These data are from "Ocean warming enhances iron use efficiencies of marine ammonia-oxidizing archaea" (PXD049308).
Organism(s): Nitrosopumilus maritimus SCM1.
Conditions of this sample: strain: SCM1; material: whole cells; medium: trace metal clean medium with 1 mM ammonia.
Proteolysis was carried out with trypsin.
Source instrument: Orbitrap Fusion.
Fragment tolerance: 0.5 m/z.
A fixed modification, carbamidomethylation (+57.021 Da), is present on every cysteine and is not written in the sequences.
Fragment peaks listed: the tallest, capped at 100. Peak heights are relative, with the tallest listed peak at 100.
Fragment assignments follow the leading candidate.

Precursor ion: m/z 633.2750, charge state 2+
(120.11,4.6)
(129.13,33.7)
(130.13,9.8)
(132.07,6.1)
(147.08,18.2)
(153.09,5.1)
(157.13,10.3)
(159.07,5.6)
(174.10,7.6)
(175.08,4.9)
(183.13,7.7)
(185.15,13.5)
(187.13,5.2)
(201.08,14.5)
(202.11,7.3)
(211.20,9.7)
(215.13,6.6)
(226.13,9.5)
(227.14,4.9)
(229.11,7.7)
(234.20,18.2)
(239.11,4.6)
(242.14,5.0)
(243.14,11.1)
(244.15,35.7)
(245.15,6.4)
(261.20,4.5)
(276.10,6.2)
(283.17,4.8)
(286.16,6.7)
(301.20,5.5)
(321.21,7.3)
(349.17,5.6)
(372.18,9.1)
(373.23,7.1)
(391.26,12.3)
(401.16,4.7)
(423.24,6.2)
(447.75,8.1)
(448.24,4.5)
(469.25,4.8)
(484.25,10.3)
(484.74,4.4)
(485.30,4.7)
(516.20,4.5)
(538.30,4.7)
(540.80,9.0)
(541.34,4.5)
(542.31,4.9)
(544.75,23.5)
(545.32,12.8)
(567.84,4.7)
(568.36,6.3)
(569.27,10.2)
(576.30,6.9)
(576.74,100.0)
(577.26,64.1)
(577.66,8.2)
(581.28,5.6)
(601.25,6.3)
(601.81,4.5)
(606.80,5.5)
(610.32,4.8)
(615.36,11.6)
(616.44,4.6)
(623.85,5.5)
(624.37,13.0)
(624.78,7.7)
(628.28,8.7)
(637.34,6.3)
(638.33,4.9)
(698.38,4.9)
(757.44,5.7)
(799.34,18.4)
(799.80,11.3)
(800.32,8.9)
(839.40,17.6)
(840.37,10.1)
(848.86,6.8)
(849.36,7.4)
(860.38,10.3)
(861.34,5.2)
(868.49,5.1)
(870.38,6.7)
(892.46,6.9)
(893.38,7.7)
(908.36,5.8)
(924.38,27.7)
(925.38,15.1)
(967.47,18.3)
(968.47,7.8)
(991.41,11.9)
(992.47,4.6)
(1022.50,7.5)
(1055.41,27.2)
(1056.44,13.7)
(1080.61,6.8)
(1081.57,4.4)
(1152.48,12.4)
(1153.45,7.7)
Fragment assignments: y1 147.08, y2 276.10, y3 423.24, y4 538.30, y5 637.34, y8 924.38, y9 1055.41, y10 1152.48, y10(2+) 576.74, b2 211.20, y1-H2O 129.13, y7-H2O 849.36, a2 183.13, parent-H2O(2+) 624.37, y8 13C 925.38, y9 13C 1056.44, y10 13C 1153.45
ID: IPMGDDVDM[Oxidation]EK
P(correct): 0.99
PTMs: oxidation on M9; Elemental formula: C51H84N12O21S2; Theoretical neutral mass: 1264.5315 Da; Mass error: +3.1 ppm; Share of listed intensity explained: 30%; Species: Nitrosopumilus maritimus; Observed mass: 1264.535 Da